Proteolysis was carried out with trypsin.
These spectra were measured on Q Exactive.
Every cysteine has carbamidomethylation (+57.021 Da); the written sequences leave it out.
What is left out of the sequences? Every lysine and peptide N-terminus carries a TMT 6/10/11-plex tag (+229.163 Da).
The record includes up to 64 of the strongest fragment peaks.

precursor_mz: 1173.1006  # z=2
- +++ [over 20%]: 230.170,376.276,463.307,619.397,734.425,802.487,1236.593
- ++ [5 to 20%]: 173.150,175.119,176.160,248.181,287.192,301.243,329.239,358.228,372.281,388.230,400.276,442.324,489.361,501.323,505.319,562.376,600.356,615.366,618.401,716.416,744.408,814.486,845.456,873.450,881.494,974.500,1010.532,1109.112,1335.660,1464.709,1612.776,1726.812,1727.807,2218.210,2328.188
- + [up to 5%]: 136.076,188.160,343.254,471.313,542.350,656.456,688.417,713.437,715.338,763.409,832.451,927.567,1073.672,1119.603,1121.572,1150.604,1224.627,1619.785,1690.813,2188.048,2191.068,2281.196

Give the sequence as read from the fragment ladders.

Precursor m/z = 1173.1006, charge = 2+, neutral mass = 2344.187 Da.

y ions in order from the C-terminus, measured from water plus a proton (19.018):
y1 376.276: +357.258 = K(+229.16)
y2 463.307: +87.031 = S
y3 562.376: +99.069 = V
y4 619.397: +57.021 = G
y5 734.425: +115.028 = a mass that would fit D
y6 881.494: +147.069 = F
y7 1010.532: +129.038 = E
y9 1224.627: +214.095 = tentatively D + V, order unknown
Interval from the last y ion to the full peptide (MH+): 1120.57 = a gap that this step does not resolve

For the b series, read from the N-terminus and start from a proton (1.007):
b1 287.192: +286.185 = G with the terminal +229.16
b2 400.276: +113.084 = L/I
b3 501.323: +101.047 = T
b4 615.366: +114.043 = N
b5 744.408: +129.042 = E
b6 873.450: +129.042 = E
b7 974.500: +101.050 = T
b8 1121.572: +147.072 = F
b9 1236.593: +115.021 = D
b10 1335.660: +99.067 = V
b11 1464.709: +129.049 = E
b13 1726.812: +262.103 = tentatively D + F, order unknown

Putting the steps together: GLTNEETFDVEF<gap 115.028>GVSK. This is not a full sequence. Mass does not tell L from I, so L stands for either.

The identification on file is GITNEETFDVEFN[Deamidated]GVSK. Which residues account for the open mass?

The gap of 115.028 is N[Deamidated], calculated 115.027.
Peptide mass: 2344.184 Da (calculated).

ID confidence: 99%
Interpreted peaks: whole tag 230.170 | b1 287.192 | a2 372.281 | y1 376.276 | b2 400.276 | y2 463.307 | b3 501.323 | y3 562.376 | b4 615.366 | y4 619.397 | y5-H2O 716.416 | y5 734.425 | b5 744.408 | a6 845.456 | b6 873.450 | y6 881.494 | b7 974.500 | y7 1010.532 | b8 1121.572 | y9 1224.627 | b9 1236.593 | b10 1335.660 | b11 1464.709 | b13 1726.812